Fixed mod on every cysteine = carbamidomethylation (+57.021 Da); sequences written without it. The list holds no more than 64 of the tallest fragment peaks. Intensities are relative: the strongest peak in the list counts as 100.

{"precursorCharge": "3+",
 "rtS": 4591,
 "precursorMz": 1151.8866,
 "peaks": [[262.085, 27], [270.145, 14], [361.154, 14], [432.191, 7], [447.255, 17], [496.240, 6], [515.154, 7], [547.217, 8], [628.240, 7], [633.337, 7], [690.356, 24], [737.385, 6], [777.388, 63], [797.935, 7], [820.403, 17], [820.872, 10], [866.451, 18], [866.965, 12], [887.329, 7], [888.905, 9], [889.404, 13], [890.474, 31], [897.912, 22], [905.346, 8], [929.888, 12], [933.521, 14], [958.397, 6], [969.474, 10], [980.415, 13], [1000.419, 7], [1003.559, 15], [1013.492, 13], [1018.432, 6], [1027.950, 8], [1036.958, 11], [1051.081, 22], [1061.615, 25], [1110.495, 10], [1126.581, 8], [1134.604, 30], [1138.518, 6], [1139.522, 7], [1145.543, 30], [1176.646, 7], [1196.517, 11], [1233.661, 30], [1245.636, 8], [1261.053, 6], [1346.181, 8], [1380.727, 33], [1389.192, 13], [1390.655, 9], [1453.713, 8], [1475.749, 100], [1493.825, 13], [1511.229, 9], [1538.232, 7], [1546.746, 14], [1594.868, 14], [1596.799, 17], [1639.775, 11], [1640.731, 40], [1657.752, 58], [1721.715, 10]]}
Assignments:
b2	262.09
b3	361.15
b4	432.19
b5	547.22
y14(2+)	797.94
y15(2+)	866.45
y8	933.52
y9	1061.62
b20(2+)	1139.52
y10	1176.65
y11	1233.66
b22(2+)	1261.05
y23(2+)	1346.18
y12	1380.73
y13	1493.83
y27-H2O(2+)	1538.23
y14	1594.87
y28(2+)	1596.80
Putative IDs: {"TCVADESAENCDK(me3)SLHTLFGDKLCTVATLR": "35%", "other": "65%"}

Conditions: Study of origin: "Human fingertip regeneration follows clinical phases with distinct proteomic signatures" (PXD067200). Sample source (organism): Homo sapiens. Conditions of this sample: material: wound fluid; clinical group: fingertip amputation wound; treatment: silicone finger cap. The protein sample was treated with trypsin for digestion. These spectra were measured on Q Exactive HF.